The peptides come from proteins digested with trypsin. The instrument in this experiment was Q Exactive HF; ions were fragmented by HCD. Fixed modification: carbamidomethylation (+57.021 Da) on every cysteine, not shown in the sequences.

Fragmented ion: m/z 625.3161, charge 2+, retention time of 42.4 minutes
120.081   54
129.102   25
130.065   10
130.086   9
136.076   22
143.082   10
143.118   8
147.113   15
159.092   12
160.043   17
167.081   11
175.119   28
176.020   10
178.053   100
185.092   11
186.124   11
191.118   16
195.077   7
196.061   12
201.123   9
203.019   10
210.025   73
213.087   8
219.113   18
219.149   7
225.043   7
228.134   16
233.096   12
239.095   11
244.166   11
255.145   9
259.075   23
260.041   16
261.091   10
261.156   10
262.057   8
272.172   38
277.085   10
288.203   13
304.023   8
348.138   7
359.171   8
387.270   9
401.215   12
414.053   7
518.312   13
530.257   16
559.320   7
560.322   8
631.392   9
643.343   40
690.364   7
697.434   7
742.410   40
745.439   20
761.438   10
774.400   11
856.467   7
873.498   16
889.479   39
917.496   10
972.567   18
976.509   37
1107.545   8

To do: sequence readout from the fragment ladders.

Precursor m/z 625.3161, charge 2+, neutral mass 1248.618 Da.

In the y series, reading runs from the C-terminus and begins at water plus a proton (19.018):
y1 175.119: +156.101 = R
y2 272.172: +97.053 = P
y3 401.215: +129.043 = E
y4 530.257: +129.042 = E
y5 643.343: +113.086 = L/I
y6 742.410: +99.067 = V
y7 889.479: +147.069 = F
y8 976.509: +87.030 = S
y9 1107.545: +131.036 = M
Remaining mass between the last y ion and MH+: 142.08 = tentatively A + A

That gives [gap 142.08]MSFVLEEPR; these steps do not settle the rest. Leu and Ile weigh the same, so both are written L.

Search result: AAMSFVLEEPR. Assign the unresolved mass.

The gap of 142.08 is AA, calculated 142.074.
Total: 1248.617 Da calculated, 1248.618 Da from the precursor.

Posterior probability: 99%
Peak labels:
- 120.081: Imm-F
- 143.082: b2
- 175.119: y1
- 255.145: y2-NH3
- 272.172: y2
- 401.215: y3
- 530.257: y4
- 643.343: y5
- 742.410: y6
- 889.479: y7
- 976.509: y8
- 1107.545: y9